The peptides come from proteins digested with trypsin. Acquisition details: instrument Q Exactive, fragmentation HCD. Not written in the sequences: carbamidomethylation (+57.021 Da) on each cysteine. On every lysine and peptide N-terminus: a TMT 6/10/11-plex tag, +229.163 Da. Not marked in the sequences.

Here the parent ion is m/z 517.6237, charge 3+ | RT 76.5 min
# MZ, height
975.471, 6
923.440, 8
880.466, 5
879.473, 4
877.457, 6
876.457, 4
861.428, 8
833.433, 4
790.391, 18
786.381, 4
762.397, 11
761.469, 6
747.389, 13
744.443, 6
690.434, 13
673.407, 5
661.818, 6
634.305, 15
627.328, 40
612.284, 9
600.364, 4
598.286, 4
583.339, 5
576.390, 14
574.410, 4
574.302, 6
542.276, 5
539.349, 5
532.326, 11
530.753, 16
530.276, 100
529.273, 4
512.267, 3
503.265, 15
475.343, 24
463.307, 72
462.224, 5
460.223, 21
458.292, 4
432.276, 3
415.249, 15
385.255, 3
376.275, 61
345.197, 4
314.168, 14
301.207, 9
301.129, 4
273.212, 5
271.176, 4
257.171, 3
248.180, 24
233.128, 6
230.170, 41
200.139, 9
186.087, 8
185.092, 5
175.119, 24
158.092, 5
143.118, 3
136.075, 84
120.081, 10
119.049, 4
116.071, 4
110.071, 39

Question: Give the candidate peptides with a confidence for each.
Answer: ANDPYANLSK (confidence 0.99)

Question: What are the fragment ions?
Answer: 136.075: imm. Y, 158.092: int(AN-CO), 186.087: int(AN), 230.170: whole tag, 273.212: a1, 301.207: b1, 376.275: y1, 415.249: b2, 463.307: y2, 512.267: b3-H2O, 530.276: b3, 576.390: y3, 627.328: b4, 673.407: y4-NH3, 690.434: y4, 744.443: y5-NH3, 761.469: y5, 762.397: a5, 790.391: b5, 833.433: a6, 861.428: b6, 975.471: b7

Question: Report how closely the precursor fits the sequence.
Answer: The error is -0.9 ppm relative to the theoretical m/z of 517.6241.

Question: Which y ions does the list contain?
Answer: y1, y2, y3, y4 and y5.

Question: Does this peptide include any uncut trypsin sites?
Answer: None were missed.